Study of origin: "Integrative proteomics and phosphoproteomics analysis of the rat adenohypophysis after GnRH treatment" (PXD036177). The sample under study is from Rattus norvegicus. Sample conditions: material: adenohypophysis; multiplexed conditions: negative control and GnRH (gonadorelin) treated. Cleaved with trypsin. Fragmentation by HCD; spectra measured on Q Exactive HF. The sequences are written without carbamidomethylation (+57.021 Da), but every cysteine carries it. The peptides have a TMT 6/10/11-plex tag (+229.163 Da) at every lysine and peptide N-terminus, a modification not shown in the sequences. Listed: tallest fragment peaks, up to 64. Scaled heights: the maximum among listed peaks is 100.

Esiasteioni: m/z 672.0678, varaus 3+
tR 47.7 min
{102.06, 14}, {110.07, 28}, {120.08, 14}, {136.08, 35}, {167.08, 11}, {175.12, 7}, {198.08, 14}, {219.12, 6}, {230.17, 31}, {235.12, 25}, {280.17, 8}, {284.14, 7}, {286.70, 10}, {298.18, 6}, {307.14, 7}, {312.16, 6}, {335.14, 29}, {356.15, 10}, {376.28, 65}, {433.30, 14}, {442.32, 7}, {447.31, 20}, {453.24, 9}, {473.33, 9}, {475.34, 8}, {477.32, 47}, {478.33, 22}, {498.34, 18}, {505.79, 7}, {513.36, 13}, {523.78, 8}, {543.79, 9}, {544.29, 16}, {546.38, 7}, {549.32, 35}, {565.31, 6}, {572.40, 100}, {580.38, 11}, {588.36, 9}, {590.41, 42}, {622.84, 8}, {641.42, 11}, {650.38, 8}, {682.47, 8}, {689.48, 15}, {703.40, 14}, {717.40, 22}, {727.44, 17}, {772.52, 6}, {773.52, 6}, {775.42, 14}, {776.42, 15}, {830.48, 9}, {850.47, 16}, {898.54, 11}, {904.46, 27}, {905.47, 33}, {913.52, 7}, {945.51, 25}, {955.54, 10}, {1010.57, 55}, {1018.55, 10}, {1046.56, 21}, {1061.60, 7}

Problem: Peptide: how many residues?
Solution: It has 15 residues.

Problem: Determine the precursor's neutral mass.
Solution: Multiplying (m/z − 1.00728) by 3 gives a neutral mass of 2013.182 Da.

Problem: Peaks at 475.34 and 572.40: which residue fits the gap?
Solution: The match is proline (P): gap 97.06, residue mass 97.05.

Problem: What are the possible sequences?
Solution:
- STGLELDTPSLVPVK	0.99

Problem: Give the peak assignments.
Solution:
376.28	y_1
475.34	y_2
572.40	y_3
286.70	y_3++
588.36	b_4
717.40	b_5
830.48	b_6
945.51	b_7
1046.56	b_8
280.17	internal-PSL-H2O
298.18	internal-PSL
102.06	immonium E
230.17	tag ion
Probable co-eluting peptide: VLAQQGEYSEAIPILR, 3+, precursor 672.72. Ions: y_1 175.12, b_2 442.32, y_4 498.34, b_3 513.36, b_4 641.42, y_6 682.47, y_8 898.54, b_7 955.54, y_9 1061.60